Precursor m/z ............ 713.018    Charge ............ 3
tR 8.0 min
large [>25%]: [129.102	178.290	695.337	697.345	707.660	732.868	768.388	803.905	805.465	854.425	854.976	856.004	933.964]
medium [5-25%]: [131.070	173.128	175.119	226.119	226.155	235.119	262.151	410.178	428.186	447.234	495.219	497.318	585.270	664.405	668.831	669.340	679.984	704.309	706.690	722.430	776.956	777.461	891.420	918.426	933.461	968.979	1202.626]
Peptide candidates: {"EAAGTTAAAGTGGTTEQPPRHR": "90%"}
Molecular formula: C86H141N31O33
Intensity explained: 32%
Cleavages seen: 9 of 21
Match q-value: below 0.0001
Protein's organism: Mus musculus
Order not fixed by the main ion series: E1-A2, G4-T5, T11-H21
Peak identities: {"y15 2+": 768.39, "y16 2+": 803.91, "y17 2+": 854.43, "y14 2+": 732.87, "y13 2+": 697.35, "y19 2+ isotope": 933.96, "y1": 175.12, "y19 2+": 933.46, "y20 2+": 968.98, "y12 2+": 668.83}

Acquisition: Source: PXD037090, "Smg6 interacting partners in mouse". Species: Mus musculus. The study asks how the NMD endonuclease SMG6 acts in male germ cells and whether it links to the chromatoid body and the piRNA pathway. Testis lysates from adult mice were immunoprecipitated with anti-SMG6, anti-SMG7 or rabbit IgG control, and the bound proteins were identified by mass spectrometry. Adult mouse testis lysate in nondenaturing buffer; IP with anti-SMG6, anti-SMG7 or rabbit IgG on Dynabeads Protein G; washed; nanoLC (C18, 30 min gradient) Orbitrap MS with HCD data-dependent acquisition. The proteins underwent trypsin digestion. Which instrument and fragmentation? LTQ Orbitrap Elite and HCD.